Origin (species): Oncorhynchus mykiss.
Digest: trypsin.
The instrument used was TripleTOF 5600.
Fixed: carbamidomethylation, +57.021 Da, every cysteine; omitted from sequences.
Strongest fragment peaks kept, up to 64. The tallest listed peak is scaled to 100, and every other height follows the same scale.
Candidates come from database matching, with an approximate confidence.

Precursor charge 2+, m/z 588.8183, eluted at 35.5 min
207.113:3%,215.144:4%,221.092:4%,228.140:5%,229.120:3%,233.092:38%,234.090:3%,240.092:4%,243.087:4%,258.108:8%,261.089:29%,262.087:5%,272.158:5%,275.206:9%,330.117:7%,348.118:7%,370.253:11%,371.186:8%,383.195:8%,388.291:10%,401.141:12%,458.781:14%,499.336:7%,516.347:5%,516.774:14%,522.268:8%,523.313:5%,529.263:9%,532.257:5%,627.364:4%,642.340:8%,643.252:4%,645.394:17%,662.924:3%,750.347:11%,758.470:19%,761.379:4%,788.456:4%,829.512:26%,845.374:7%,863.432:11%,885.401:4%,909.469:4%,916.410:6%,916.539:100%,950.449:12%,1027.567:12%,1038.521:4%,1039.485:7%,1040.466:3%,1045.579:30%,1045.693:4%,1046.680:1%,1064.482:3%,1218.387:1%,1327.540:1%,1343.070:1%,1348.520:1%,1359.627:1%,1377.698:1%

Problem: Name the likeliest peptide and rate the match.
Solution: MESALEQLKK
ID confidence: secure

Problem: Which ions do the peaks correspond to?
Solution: 233.092 (a2+) | 258.108 (int EQ) | 261.089 (b2+) | 272.158 (int SAL) | 275.206 (y2+) | 348.118 (b3+) | 388.291 (y3+) | 401.141 (b4-H2O+) | 458.781 (y8++) | 516.347 (y4+) | 645.394 (y5+) | 758.470 (y6+) | 829.512 (y7+) | 885.401 (b8-NH3+) | 916.539 (y8+) | 1027.567 (y9-H2O+) | 1045.579 (y9+)

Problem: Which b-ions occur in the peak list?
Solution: b2 and b3.

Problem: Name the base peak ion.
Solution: The identity of the m/z 916.539 peak is y8+: the last 8 residues (SALEQLKK), charge 1+.

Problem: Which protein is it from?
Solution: Transaldolase (A0A8C7R2N5), residues 104 to 113; the same sequence is also encoded elsewhere (other genes: 4).